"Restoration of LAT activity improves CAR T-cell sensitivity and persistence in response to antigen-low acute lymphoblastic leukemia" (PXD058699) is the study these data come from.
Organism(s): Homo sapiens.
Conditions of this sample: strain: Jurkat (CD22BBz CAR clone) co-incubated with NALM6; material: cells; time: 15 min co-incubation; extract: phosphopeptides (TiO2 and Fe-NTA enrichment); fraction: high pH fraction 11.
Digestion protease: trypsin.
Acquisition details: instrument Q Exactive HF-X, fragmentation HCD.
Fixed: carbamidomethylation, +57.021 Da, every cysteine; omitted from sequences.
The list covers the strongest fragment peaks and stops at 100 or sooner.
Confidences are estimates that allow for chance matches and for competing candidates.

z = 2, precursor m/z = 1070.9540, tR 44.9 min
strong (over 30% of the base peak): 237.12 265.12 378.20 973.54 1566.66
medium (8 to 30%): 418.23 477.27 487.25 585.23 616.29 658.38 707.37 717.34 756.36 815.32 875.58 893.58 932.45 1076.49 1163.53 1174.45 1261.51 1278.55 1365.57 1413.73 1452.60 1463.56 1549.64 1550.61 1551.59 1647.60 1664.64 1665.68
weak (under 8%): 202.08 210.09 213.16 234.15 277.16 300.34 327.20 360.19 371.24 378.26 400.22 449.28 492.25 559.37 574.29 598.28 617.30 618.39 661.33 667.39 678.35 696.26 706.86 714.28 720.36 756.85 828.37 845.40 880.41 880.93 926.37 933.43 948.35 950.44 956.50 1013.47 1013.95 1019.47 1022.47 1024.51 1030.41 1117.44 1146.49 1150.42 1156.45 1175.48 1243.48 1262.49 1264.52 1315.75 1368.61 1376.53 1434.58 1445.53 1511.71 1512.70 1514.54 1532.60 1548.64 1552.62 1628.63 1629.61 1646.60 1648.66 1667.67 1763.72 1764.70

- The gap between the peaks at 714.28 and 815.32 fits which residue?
  Gap: 101.04 | Match: threonine (T) | Residue mass: 101.05

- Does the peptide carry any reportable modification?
  Yes, the peptide has phosphorylation on S16.

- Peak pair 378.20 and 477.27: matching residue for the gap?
  The gap equals 99.07 and corresponds to valine (V), which has a residue mass of 99.07.

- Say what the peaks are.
  - 234.15: y_2
- 418.23: y_4
- 585.23: y_5
- 714.28: y_6
- 815.32: y_7
- 1030.41: y_9
- 1117.44: y_10
- 1174.45: y_11
- 1261.51: y_12
- 1376.53: y_13
- 1463.56: y_14
- 1550.61: y_15
- 1664.64: y_16
- 1763.72: y_17
- 265.12: b_2
- 378.20: b_3
- 477.27: b_4
- 678.35: b_6
- 880.41: b_8
- 400.22: y_4-H2O
- 487.25: y_5-H3PO4
- 616.29: y_6-H3PO4
- 696.26: y_6-H2O
- 717.34: y_7-H3PO4
- 845.40: y_8-H3PO4
- 926.37: y_8-NH3
- 932.45: y_9-H3PO4
- 1019.47: y_10-H3PO4
- 1076.49: y_11-H3PO4
- 1156.45: y_11-H2O
- 1163.53: y_12-H3PO4
- 1243.48: y_12-H2O
- 1278.55: y_13-H3PO4
- 1365.57: y_14-H3PO4
- 1445.53: y_14-H2O
- 1452.60: y_15-H3PO4
- 1532.60: y_15-H2O
- 1566.66: y_16-H3PO4
- 1646.60: y_16-H2O
- 1647.60: y_16-NH3
- 360.19: b_3-H2O
- 574.29: b_5-NH3
- 661.33: b_6-NH3
- 237.12: a_2
- 449.28: a_4
- 202.08: NS internal
- 213.16: LV internal
- 277.16: YL internal
- 327.20: LVN internal

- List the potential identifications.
  * TYLVNSSDSGSSQTES[+79.9663]PSSK | confident, 98%